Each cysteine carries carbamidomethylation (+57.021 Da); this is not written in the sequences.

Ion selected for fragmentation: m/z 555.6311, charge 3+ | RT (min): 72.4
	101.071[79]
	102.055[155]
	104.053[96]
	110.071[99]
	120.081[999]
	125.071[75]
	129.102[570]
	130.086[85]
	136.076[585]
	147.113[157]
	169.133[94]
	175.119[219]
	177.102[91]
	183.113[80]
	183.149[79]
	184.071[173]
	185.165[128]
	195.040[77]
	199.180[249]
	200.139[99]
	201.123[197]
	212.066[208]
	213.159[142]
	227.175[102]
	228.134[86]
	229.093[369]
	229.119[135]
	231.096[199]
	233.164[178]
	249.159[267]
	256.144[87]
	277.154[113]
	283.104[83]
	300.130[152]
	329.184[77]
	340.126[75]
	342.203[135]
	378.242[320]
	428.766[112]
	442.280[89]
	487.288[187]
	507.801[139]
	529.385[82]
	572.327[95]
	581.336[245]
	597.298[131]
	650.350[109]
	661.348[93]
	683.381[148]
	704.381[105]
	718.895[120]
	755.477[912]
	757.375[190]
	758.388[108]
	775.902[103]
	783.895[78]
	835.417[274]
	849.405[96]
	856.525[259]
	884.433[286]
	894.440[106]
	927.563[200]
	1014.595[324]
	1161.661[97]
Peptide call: NNAGFFSATPELLKR
Est. probability: 99%
Monoisotopic mass: 1663.8682 Da
Error: +2.0 ppm
Backbone bonds with an ion: 9 of 14
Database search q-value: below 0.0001
Measured neutral mass: 1663.871 Da
Order not shown by the fragments: G4-F5, P10-E11, L12-K14
Peak annotations:
102.055  imm. E
120.081  imm. F
175.119  y1
199.180  int LL-CO
200.139  y3-NH3++
212.066  b2-NH3
227.175  int LL
229.093  b2
283.104  b3-NH3
300.130  b3
340.126  b4-NH3
378.242  y6++
428.766  y7++
507.801  y9++
529.385  y4
572.327  y10-H2O++
581.336  y10++
683.381  y12++
718.895  y13++
755.477  y6
856.525  y7
927.563  y8
1014.595  y9
1161.661  y10

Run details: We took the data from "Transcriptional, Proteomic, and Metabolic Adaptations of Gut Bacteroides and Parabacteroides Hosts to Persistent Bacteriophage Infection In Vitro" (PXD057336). The study asks how gut Bacteroides and Parabacteroides hosts adapt to persistent phage infection (crAss-like and other phages), allowing phage and host to coexist. Four phage-host pairs were serially co-cultured with phage, or without phage as controls, for 5 days in FAB medium, with 4 biological replicates each. Cell pellets and culture supernatants were collected at mid-log phase on day 5 for proteomics. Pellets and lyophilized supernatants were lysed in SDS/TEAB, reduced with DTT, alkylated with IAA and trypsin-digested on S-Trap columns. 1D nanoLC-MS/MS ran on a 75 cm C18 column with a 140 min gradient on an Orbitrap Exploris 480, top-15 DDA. Proteolysis: trypsin. Acquired on Orbitrap Exploris 480 with HCD.